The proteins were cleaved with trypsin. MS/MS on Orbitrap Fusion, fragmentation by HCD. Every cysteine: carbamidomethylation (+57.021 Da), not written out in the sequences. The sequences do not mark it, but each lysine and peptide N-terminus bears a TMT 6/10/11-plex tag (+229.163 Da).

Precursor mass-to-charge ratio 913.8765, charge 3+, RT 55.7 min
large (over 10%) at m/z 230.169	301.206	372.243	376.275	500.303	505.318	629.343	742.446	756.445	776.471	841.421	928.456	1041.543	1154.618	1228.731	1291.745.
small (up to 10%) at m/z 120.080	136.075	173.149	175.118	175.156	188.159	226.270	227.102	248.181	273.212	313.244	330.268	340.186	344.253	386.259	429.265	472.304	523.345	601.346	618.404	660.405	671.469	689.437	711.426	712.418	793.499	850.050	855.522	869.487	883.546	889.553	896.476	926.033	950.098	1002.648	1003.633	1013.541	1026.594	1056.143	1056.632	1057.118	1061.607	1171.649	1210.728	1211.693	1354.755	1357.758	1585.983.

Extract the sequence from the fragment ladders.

For precursor m/z 913.8765 and charge 3+: neutral mass 2738.608 Da.

From the C-terminus, the y series, with water plus one proton (19.018) as its origin:
y1 376.275: +357.257 = K(+229.16)
y2 505.318: +129.043 = E
y3 618.404: +113.086 = L/I
y4 689.437: +71.033 = A
y5 776.471: +87.034 = S
y6 889.553: +113.082 = L/I
y7 1002.648: +113.095 = L/I
y9 1228.731: +226.083 = possibly E + P (order not shown)
y10 1585.983: +357.252 = K(+229.16)
Mass difference, last y ion to MH+: 1153.63 = residues not identified by this step

We read the b series from the N-terminus, starting from a proton (1.007):
b1 301.206: +300.199 = A with the terminal +229.16
b2 372.243: +71.037 = A
b3 429.265: +57.022 = G
b4 500.303: +71.038 = A
b5 629.343: +129.040 = E
b7 841.421: +212.078 = possibly D + P (order not shown)
b8 928.456: +87.035 = S
b9 1041.543: +113.087 = L/I
b10 1154.618: +113.075 = L/I

Reading, N- to C-terminus: AAGAE[212.078 Da]SLLK[226.083 Da]LLSALEK (unresolved stretches are given as masses). L is written for L/I.

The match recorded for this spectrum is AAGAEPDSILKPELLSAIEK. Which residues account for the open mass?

PD accounts for the 212.078 gap (calc. 212.080).
PE accounts for the 226.083 gap (calc. 226.095).
Total: 2738.604 Da calculated, 2738.608 Da from the precursor.

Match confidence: almost certain
Fragment matches:
- 376.275: y1
- 505.318: y2
- 618.404: y3
- 689.437: y4
- 776.471: y5
- 889.553: y6
- 1002.648: y7
- 1228.731: y9
- 1585.983: y10
- 793.499: y10++
- 850.050: y11++
- 950.098: y13++
- 1056.143: y15++
- 301.206: b1
- 372.243: b2
- 429.265: b3
- 500.303: b4
- 629.343: b5
- 841.421: b7
- 928.456: b8
- 1041.543: b9
- 1154.618: b10
- 756.445: b11++
- 869.487: b13++
- 926.033: b14++
- 1061.607: b17++
- 1210.728: y9-H2O
- 1211.693: y9-NH3
- 273.212: a1
- 344.253: a2
- 472.304: a4
- 601.346: a5
- 1013.541: a9
- 227.102: internal EP
- 340.186: internal PEL
- 883.546: internal PDSILK
- 230.169: cleaved tag